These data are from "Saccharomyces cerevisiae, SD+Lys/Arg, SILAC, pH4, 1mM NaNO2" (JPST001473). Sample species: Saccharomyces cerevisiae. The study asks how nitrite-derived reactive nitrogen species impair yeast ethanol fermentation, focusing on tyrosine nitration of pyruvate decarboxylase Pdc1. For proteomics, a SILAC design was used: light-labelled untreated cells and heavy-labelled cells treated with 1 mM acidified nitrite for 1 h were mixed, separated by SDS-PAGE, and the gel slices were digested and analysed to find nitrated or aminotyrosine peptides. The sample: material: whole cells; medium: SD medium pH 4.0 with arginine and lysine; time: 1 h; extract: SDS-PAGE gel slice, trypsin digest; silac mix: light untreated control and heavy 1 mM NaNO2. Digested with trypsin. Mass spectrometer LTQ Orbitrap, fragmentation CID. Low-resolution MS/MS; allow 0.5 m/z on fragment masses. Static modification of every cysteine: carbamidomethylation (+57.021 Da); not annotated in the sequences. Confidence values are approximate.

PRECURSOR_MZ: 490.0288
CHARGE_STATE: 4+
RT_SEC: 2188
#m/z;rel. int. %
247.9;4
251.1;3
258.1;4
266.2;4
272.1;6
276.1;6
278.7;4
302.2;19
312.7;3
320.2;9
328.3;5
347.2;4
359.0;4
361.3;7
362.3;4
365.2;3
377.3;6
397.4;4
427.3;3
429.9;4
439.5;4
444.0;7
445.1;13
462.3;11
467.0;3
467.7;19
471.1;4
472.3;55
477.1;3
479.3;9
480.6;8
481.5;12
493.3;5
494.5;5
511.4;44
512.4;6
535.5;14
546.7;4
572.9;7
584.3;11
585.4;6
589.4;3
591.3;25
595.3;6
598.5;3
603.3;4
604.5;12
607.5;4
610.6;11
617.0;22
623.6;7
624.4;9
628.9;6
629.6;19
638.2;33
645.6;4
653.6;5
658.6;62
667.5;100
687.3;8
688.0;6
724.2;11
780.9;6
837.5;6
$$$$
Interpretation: AGLKDVVTREYTINLHK
Estimated probability: 0.99
Matched intensity: 51%
Order taken from the database: A1-G2, L3-V6, T8-E10, N14-K17
Peak annotations:
* 462.3 = b9-NH3 2+ or b9-H2O 2+
* 511.4 = y4
* 512.4 = y4 13C
* 535.5 = b10 2+
* 584.3 = b6
* 604.5 = b16 3+ or y15-H2O 3+
* 610.6 = y15 3+
* 617.0 = b11 2+
* 624.4 = y5
* 629.6 = y16 3+ or y10-NH3 2+
* 638.2 = y10 2+
* 658.6 = b12-H2O 2+
* 667.5 = b12 2+
* 687.3 = y11 2+
* 724.2 = b13 2+